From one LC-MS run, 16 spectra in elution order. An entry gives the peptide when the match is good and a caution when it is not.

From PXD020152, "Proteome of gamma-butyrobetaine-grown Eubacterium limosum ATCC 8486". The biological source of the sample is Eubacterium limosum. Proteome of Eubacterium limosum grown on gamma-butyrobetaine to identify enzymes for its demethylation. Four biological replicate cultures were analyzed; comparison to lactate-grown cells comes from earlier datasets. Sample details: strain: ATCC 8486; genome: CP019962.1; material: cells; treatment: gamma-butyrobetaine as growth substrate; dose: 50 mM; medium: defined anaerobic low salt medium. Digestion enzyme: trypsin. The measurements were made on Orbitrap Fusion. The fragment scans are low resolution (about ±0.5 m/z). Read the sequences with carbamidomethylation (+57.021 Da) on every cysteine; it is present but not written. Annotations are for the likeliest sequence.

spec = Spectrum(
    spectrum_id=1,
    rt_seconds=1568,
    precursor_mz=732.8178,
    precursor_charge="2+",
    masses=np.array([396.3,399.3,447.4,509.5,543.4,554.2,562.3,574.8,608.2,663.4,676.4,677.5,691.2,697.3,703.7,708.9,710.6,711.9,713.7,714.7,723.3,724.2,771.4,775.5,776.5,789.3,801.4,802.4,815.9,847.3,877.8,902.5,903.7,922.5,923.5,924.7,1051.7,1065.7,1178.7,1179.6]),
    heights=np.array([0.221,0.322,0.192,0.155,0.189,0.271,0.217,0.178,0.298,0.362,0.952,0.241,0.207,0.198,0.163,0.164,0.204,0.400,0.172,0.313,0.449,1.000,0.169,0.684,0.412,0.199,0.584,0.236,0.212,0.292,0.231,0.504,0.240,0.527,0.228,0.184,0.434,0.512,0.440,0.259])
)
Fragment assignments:
- b3-H2O, 396.3
- y4, 447.4
- b4, 543.4
- y5, 562.3
- y10^2, 608.2
- y6, 676.4
- y6 iso1, 677.5
- p-H2O^2, 724.2
- b6-H2O, 771.4
- y7, 775.5
- y7 iso1, 776.5
- b6, 789.3
- y8, 922.5
- y8 iso1, 923.5
- y9, 1051.7
Putative IDs:
1) YSYEFVNDN(deam)GQK: 85%
2) YSYEFVNDNGQ(deam)K: 10%
Positional isomers that this scan does not fully resolve.
Mods: deamidation on N9 | Backbone bonds with an ion: 7 of 11 | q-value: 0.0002 | Observed mass: 1463.621 Da

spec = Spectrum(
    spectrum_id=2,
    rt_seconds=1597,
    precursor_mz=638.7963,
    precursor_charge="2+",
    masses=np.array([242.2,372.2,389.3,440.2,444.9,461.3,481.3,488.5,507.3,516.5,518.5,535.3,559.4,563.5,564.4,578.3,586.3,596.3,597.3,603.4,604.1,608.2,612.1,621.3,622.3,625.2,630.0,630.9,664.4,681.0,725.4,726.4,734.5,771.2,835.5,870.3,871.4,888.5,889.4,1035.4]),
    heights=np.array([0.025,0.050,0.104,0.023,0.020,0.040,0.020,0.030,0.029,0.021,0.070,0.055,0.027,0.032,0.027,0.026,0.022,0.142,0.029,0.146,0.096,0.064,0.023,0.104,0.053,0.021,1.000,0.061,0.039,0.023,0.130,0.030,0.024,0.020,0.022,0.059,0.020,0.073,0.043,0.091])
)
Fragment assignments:
- b2, 242.2
- b3-NH3, 372.2
- b3, 389.3
- y7^2, 444.9
- y4, 481.3
- y8^2, 518.5
- b4-NH3, 535.3
- y5-H2O, 578.3
- y5, 596.3
- y5 iso1, 597.3
- p-H2O^2, 630.0
- b5-NH3, 664.4
- y6, 725.4
- y6 iso1, 726.4
- b7-H2O, 835.5
- y7-H2O, 870.3
- y7, 888.5
- y7 iso1, 889.4
- y8, 1035.4
Putative IDs:
1) QLFYEN(deam)GYNK: 95%
Mods: deamidation on N6 | Backbone bonds with an ion: 5 of 9 | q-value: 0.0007 | Observed mass: 1275.578 Da

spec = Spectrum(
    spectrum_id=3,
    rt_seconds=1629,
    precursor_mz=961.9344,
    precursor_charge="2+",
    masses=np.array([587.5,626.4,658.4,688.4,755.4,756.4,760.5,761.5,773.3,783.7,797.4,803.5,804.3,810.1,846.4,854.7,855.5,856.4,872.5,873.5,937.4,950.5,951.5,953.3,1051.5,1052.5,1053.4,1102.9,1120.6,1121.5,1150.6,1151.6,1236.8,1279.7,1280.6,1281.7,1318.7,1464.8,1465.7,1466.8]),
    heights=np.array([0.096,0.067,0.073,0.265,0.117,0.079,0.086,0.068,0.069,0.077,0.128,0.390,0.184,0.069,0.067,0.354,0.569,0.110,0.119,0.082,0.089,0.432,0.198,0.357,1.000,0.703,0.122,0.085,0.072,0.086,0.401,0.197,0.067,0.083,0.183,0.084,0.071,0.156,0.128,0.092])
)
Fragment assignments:
- y5, 587.5
- b6-H2O, 626.4
- y6, 688.4
- b7-H2O, 755.4
- b7, 773.3
- y14^2, 797.4
- y7, 803.5
- y7 iso1, 804.3
- b8, 872.5
- b8 iso1, 873.5
- y8, 950.5
- y8 iso1, 951.5
- p-H2O^2, 953.3
- y9, 1051.5
- y9 iso1, 1052.5
- b10, 1120.6
- y10, 1150.6
- y10 iso1, 1151.6
- y11, 1279.7
- b12-H2O, 1318.7
- y13, 1464.8
Putative IDs:
1) TLN(deam)EGQEVTFDTEEGPR: 90%
Mods: deamidation on N3 | Backbone bonds with an ion: 9 of 16 | Observed mass: 1921.854 Da

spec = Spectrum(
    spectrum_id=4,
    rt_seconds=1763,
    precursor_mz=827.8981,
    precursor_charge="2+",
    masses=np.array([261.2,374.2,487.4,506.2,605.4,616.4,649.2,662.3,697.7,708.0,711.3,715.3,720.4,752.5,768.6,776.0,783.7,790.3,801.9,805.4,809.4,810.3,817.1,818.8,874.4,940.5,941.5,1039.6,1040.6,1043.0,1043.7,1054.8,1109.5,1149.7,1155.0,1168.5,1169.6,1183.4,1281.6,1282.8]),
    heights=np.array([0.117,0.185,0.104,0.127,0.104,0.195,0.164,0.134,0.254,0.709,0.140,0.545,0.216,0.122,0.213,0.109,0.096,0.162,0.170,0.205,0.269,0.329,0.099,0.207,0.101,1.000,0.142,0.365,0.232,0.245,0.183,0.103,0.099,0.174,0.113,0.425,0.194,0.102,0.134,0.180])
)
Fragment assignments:
- b2, 261.2
- b3, 374.2
- b4, 487.4
- y4, 506.2
- y5, 605.4
- b5, 616.4
- b6, 715.3
- y6, 768.6
- p-H2O^2, 818.8
- y8, 940.5
- y8 iso1, 941.5
- y9, 1039.6
- y9 iso1, 1040.6
- b10, 1149.7
- y10, 1168.5
- y10 iso1, 1169.6
- y11, 1281.6
Putative IDs:
1) MEIIEVN(deam)GYVETEK: 95%
Mods: deamidation on N7 | Backbone bonds with an ion: 8 of 13 | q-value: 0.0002 | Observed mass: 1653.782 Da

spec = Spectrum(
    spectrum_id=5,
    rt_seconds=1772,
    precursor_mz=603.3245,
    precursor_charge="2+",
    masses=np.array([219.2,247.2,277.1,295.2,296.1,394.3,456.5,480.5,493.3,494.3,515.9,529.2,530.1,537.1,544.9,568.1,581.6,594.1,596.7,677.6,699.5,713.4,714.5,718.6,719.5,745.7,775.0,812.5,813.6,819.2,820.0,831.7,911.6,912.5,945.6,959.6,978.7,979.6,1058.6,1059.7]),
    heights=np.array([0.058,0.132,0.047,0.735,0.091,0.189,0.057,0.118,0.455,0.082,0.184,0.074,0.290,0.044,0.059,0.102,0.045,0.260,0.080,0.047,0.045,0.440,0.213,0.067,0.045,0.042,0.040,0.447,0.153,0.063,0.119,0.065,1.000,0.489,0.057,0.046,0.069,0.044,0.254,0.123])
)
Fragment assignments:
- y2-H2O, 277.1
- y2, 295.2
- y3, 394.3
- y4, 493.3
- y4 iso1, 494.3
- b5, 529.2
- b10^2, 530.1
- y10-H2O^2, 544.9
- y6, 677.6
- b7, 713.4
- b7 iso1, 714.5
- b8, 812.5
- b8 iso1, 813.6
- b9, 911.6
- b9 iso1, 912.5
- y9, 978.7
- y9 iso1, 979.6
- b10, 1058.6
- b10 iso1, 1059.7
Putative IDs:
1) VKN(deam)GEAIVVFE: 90%
Mods: deamidation on N3 | Backbone bonds with an ion: 6 of 10 | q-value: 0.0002 | Observed mass: 1204.634 Da

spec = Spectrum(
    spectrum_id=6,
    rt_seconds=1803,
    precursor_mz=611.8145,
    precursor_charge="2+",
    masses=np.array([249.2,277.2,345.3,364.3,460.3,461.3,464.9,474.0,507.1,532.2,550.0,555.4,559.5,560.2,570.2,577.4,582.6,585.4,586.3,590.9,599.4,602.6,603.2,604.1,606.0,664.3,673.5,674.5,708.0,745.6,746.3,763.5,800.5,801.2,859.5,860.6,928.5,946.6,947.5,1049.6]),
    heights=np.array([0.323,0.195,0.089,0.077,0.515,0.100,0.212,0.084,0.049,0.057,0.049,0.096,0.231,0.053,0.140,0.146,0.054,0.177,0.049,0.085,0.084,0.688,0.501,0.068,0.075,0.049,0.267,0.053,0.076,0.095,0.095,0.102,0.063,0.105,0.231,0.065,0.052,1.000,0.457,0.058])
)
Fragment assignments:
- a2, 249.2
- b2, 277.2
- y3, 345.3
- b3, 364.3
- y4, 460.3
- y4 iso1, 461.3
- y8-H2O^2, 464.9
- y8^2, 474.0
- y9^2, 555.4
- y5, 559.5
- p-H2O^2, 602.6
- b5, 664.3
- y6, 673.5
- y6 iso1, 674.5
- b6-H2O, 745.6
- b6, 763.5
- y7, 859.5
- y7 iso1, 860.6
- y8-H2O, 928.5
- y8, 946.6
- y8 iso1, 947.5
Putative IDs:
1) LYSWNVN(deam)GIR: 98%
Mods: deamidation on N7 | Backbone bonds with an ion: 7 of 9 | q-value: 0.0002 | Observed mass: 1221.614 Da

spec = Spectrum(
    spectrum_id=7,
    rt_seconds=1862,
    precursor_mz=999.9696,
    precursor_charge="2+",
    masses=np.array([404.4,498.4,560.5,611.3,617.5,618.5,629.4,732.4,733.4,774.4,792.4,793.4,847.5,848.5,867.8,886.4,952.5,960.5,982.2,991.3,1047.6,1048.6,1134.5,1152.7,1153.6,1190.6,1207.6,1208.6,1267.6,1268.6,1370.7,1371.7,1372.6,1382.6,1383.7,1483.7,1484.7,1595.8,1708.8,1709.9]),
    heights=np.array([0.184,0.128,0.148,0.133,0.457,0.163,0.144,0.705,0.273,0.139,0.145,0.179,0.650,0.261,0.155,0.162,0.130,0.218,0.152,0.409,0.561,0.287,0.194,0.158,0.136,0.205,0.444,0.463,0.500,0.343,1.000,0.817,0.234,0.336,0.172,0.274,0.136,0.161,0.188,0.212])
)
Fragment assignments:
- y4, 404.4
- b5-H2O, 498.4
- y6, 560.5
- b6-H2O, 611.3
- y7, 617.5
- y7 iso1, 618.5
- b6, 629.4
- y8, 732.4
- y8 iso1, 733.4
- b7-H2O, 774.4
- b7, 792.4
- y9, 847.5
- y9 iso1, 848.5
- b8, 952.5
- y10, 960.5
- p-H2O^2, 991.3
- y11, 1047.6
- y11 iso1, 1048.6
- b10-H2O, 1134.5
- b10, 1152.7
- b10 iso1, 1153.6
- y12-NH3, 1190.6
- y12, 1207.6
- b11, 1267.6
- b11 iso1, 1268.6
- y13, 1370.7
- y13 iso1, 1371.7
- b12, 1382.6
- b12 iso1, 1383.7
- y14, 1483.7
- y14 iso1, 1484.7
- b15 or y15-NH3, 1595.8
- b16, 1708.8
- b16 iso1, 1709.9
Putative IDs:
1) IDGTEIYCSIDN(deam)GGVLGSK: 98%
Mods: deamidation on N12 | Backbone bonds with an ion: 11 of 18 | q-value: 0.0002 | Observed mass: 1997.925 Da

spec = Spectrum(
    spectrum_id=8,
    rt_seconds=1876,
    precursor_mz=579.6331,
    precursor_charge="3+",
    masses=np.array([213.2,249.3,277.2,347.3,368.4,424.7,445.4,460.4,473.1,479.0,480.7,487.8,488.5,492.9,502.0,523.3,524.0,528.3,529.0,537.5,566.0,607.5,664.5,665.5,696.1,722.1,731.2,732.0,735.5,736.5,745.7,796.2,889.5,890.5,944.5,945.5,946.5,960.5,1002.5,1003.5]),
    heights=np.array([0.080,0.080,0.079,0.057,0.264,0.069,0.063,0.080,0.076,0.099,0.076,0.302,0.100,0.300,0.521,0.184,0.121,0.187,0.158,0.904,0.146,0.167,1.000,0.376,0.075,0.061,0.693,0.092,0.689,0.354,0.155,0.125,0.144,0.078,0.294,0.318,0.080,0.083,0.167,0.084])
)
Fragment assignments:
- a2, 249.3
- b2, 277.2
- y3, 347.3
- y7^2, 368.4
- y8^2, 424.7
- b8^2, 445.4
- y4, 460.4
- y14^3, 487.8
- b9-H2O^2, 492.9
- b9^2, 502.0
- y10-H2O^2, 524.0
- b10-H2O^2, 528.3
- b10^2, 537.5
- b11^2, 566.0
- y5, 607.5
- y6, 664.5
- y6 iso1, 665.5
- b13^2, 696.1
- y14-H2O^2, 722.1
- y14^2, 731.2
- y7, 735.5
- y7 iso1, 736.5
- b14^2, 745.7
- b15^2, 796.2
- b8, 889.5
- b8 iso1, 890.5
- b9, 1002.5
- b9 iso1, 1003.5
Putative IDs:
1) YLSGHN(deam)DTLAGFLVTK: 90%
Mods: deamidation on N6 | Backbone bonds with an ion: 9 of 15 | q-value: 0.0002 | Observed mass: 1735.877 Da

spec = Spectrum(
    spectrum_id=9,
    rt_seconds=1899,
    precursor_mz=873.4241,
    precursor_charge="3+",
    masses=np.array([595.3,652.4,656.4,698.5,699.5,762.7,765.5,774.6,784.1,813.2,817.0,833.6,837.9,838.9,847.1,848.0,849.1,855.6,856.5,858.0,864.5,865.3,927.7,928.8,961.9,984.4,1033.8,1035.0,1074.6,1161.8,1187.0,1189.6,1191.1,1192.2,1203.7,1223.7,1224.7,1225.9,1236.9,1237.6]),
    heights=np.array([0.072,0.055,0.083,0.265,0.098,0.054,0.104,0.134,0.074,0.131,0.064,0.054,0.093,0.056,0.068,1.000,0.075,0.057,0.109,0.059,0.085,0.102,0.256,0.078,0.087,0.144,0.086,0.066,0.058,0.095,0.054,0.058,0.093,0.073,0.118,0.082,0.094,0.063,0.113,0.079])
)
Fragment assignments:
- b7, 652.4
- y11^2, 698.5
- b8, 765.5
- y15^2, 848.0
- y17^2, 927.7
- b20^2, 961.9
- y18^2, 984.4
- y19^2, 1033.8
- b23^2, 1187.0
- b14, 1223.7
- y23^2, 1224.7
- b24^2, 1236.9
Putative IDs:
1) AVPADVVITGN(deam)GGAPLDQNMYQCVK: 85%
Mods: deamidation on N11 | Backbone bonds with an ion: 9 of 24 | Observed mass: 2617.250 Da

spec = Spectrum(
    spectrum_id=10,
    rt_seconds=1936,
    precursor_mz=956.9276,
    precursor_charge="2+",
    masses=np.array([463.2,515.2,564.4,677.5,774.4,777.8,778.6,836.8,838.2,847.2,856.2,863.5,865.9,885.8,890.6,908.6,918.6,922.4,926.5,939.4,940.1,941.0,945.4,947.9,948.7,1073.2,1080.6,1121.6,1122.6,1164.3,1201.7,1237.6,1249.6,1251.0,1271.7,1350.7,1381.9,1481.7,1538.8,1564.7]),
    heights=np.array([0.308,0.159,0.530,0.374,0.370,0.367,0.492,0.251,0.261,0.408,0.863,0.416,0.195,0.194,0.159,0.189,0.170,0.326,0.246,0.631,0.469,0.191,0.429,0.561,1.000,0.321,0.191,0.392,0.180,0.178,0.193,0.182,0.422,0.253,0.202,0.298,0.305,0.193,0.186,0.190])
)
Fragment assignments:
- y5, 463.2
- b6-H2O, 515.2
- y6, 564.4
- y7, 677.5
- b8-H2O, 774.4
- y16^2, 856.2
- y8, 863.5
- p-H2O^2, 947.9
- y10, 1121.6
- y10 iso1, 1122.6
- y11, 1249.6
- y13, 1481.7
- y14, 1538.8
- b14-NH3, 1564.7
Putative IDs:
1) TTGN(deam)GTMQEEWLTMAGGK: 95%
Mods: deamidation on N4 | Backbone bonds with an ion: 9 of 17 | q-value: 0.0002 | Observed mass: 1911.841 Da

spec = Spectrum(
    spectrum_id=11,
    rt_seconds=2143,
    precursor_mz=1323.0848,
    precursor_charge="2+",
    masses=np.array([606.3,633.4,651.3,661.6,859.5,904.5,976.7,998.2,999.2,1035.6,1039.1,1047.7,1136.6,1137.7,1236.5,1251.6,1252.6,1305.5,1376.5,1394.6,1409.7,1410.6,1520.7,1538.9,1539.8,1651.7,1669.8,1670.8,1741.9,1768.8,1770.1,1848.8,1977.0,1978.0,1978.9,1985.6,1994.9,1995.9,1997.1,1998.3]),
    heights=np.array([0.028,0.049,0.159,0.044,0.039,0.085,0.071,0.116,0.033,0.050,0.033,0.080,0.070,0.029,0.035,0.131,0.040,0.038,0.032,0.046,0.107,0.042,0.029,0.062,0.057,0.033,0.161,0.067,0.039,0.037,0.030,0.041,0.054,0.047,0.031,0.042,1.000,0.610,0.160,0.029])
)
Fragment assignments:
- b6-H2O, 633.4
- b6, 651.3
- y6, 661.6
- b8-H2O, 859.5
- y8, 904.5
- b9, 976.7
- y18^2, 998.2
- y9, 1035.6
- y19^2, 1047.7
- y10, 1136.6
- y10 iso1, 1137.7
- b11, 1236.5
- y11, 1251.6
- y11 iso1, 1252.6
- b13-H2O, 1376.5
- b13, 1394.6
- y13, 1409.7
- y13 iso1, 1410.6
- y14-H2O, 1520.7
- y14, 1538.9
- y14 iso1, 1539.8
- y15-H2O, 1651.7
- y15, 1669.8
- y15 iso1, 1670.8
- b16, 1741.9
- y16, 1768.8
- y18-H2O, 1977.0
- y18, 1994.9
- y18 iso1, 1995.9
Putative IDs:
1) SGEMFVPEVMESADTMNEGMQVVK: 90%
Mods: none | Backbone bonds with an ion: 11 of 23 | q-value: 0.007 | Observed mass: 2644.155 Da

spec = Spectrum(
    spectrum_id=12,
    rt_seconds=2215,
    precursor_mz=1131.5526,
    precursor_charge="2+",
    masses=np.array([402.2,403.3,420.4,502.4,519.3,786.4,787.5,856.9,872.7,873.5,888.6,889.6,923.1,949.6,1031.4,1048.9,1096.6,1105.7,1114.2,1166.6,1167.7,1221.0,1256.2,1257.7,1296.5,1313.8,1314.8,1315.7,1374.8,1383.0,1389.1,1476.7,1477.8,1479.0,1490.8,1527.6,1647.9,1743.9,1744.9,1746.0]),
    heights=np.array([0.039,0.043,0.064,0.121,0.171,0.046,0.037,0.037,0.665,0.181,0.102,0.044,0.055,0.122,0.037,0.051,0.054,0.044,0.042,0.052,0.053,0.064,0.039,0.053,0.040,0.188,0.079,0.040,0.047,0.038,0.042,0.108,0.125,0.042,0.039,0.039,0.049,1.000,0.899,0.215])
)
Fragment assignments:
- b4-H2O, 402.2
- b4-NH3, 403.3
- b4, 420.4
- b5-NH3, 502.4
- b5, 519.3
- y15^2, 872.7
- y8, 888.6
- y8 iso1, 889.6
- b9, 949.6
- y18^2, 1031.4
- b10, 1096.6
- y10, 1166.6
- y11, 1313.8
- y11 iso1, 1314.8
- b12, 1374.8
- y12, 1476.7
- y15, 1743.9
- y15 iso1, 1744.9
Putative IDs:
1) SNFAVPGLYFYDN(deam)DVVEIAK: 75%
Observed mass: 2261.091 Da

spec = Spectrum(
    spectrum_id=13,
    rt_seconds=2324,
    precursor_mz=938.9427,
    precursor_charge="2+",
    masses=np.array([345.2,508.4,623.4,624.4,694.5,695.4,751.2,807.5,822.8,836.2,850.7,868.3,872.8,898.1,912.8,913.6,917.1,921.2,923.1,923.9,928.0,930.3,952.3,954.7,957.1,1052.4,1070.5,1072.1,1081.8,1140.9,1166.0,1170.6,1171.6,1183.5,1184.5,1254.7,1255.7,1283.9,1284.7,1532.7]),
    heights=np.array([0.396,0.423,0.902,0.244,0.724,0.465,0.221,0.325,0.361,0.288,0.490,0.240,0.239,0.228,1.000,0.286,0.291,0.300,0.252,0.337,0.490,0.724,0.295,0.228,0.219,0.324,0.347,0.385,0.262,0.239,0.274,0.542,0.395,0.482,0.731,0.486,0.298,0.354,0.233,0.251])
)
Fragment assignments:
- y3, 345.2
- y4, 508.4
- y5, 623.4
- y5 iso1, 624.4
- y6, 694.5
- y7, 807.5
- p-H2O^2, 930.3
- y8, 954.7
- b9, 1070.5
- y10, 1170.6
- y10 iso1, 1171.6
- b10, 1183.5
- b11, 1254.7
- b11 iso1, 1255.7
- y11, 1283.9
- b13, 1532.7
Putative IDs:
1) AEFDMLDTFIAN(deam)YGIR: 98%
Mods: deamidation on N12 | Backbone bonds with an ion: 8 of 15 | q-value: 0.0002 | Observed mass: 1875.871 Da

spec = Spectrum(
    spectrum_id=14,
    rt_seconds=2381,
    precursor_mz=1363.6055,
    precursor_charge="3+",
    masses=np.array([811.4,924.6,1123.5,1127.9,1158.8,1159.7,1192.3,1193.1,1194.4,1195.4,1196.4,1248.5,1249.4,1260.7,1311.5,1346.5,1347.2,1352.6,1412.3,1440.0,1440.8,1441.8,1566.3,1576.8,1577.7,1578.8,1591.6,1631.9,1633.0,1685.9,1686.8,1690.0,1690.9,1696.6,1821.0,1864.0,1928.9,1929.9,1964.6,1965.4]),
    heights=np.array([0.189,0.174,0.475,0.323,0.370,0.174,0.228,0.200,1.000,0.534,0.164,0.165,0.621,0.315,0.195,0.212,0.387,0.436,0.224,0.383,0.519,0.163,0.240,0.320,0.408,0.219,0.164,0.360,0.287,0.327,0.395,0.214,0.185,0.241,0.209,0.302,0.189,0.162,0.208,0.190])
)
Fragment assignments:
- y7, 811.4
- y8, 924.6
- b11, 1123.5
- y20^2, 1158.8
- y21^2 or b12, 1194.4
- b14, 1352.6
- y13, 1576.8
- y14, 1690.0
- y14 iso1, 1690.9
- y36^2, 1928.9
Putative IDs:
1) ACEASNASTCAAGTTTM(ox)AAQNLAELCYDTLIEEGFMAK with an M+1 precursor: 80%
Observed mass: 4087.795 Da (M+1 peak)

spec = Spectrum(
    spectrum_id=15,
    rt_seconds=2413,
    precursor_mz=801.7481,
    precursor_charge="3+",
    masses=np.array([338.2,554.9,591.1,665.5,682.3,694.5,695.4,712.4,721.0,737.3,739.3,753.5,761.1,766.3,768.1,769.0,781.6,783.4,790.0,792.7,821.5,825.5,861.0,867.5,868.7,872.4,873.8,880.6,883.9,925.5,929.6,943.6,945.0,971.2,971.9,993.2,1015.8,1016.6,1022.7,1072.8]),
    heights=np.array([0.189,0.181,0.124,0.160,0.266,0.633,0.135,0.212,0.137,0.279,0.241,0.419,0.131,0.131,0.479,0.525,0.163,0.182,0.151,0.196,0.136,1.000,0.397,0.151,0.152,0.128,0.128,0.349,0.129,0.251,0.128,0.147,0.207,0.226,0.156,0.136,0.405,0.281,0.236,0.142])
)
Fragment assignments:
- y2, 338.2
- b11^2, 591.1
- y5, 682.3
- b13^2, 712.4
- y6, 753.5
- y13^2, 768.1
- b16^2, 861.0
- b8, 867.5
Putative IDs:
1) GRSPENIIAEIDQIIAQTDYR with an M+1 precursor: 90%
Mods: none | Backbone bonds with an ion: 6 of 20 | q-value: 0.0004 | Observed mass: 2402.222 Da (M+1 peak)

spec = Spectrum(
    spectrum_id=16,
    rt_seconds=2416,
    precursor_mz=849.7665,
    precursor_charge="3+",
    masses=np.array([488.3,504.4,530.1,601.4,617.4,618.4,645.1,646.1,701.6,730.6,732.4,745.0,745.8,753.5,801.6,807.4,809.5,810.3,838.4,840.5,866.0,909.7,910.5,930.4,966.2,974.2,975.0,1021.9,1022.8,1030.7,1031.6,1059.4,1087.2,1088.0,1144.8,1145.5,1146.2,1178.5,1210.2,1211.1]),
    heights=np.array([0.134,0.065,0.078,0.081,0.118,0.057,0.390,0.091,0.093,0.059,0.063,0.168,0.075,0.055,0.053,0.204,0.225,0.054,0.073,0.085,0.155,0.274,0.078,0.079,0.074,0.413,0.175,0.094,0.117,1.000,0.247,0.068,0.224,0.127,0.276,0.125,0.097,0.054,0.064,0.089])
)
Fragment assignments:
- b5, 488.3
- y4, 504.4
- y9^2, 530.1
- b6, 601.4
- y5, 617.4
- y5 iso1, 618.4
- y11^2, 645.1
- y12^2, 701.6
- b7, 730.6
- y13^2, 745.0
- y21^3, 807.4
- y14^2, 809.5
- y15^2, 866.0
- y16^2, 909.7
- b9, 930.4
- b18^2, 966.2
- y17^2, 974.2
- b19^2, 1022.8
- y18^2, 1030.7
- b10, 1059.4
- b20^2 or y19^2, 1087.2
- y20^2, 1144.8
- y21^2, 1210.2
Putative IDs:
1) GAMDIIESIESLN(deam)DVKDVLELSR: 90%
Mods: deamidation on N13 | Backbone bonds with an ion: 13 of 22 | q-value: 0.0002 | Observed mass: 2546.278 Da